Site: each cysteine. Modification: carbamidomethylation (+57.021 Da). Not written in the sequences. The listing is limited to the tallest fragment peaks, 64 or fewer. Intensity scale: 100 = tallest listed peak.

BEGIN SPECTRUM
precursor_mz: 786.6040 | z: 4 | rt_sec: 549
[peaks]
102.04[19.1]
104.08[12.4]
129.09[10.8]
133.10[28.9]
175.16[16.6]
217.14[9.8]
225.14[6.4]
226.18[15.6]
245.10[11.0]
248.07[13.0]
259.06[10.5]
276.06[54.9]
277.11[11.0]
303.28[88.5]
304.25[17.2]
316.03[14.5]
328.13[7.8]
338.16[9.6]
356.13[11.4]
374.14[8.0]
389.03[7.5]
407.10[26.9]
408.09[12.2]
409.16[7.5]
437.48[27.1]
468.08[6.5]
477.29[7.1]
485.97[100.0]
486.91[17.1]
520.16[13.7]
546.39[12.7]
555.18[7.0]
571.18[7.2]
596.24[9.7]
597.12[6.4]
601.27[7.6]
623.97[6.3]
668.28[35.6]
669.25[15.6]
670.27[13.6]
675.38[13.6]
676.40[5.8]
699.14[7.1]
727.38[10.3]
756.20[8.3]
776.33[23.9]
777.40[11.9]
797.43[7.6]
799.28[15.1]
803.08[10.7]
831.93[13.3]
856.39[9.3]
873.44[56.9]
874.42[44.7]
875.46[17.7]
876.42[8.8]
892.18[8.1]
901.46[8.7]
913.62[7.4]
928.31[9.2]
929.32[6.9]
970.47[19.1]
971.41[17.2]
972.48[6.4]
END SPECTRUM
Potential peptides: {"DCMLMSHLEEPKVTEDEEPPTEQDKR": 0.99}
PTMs: only the fixed ones; Molecular formula: C129H207N35O50S3; Bond coverage: 12 of 25; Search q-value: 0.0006; Precursor neutral mass: 3142.387 Da
Annotated peaks:
104.08	Imm-M
175.16	y1
248.07	a2
276.06	b2
303.28	y2
338.16	y5^2
407.10	b3
485.97	y8^2
520.16	b4
546.39	y4
623.97	b10^2
675.38	y5
676.40	y5 isotope
776.33	y6
777.40	y6 isotope
831.93	y21^3
856.39	y7-NH3
873.44	y7
970.47	y8

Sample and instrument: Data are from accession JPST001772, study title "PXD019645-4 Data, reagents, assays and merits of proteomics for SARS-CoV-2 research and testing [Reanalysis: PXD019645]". The protease here was trypsin. The peptides were measured on Orbitrap Fusion Lumos. Expect fragment mass errors of up to 0.5 m/z.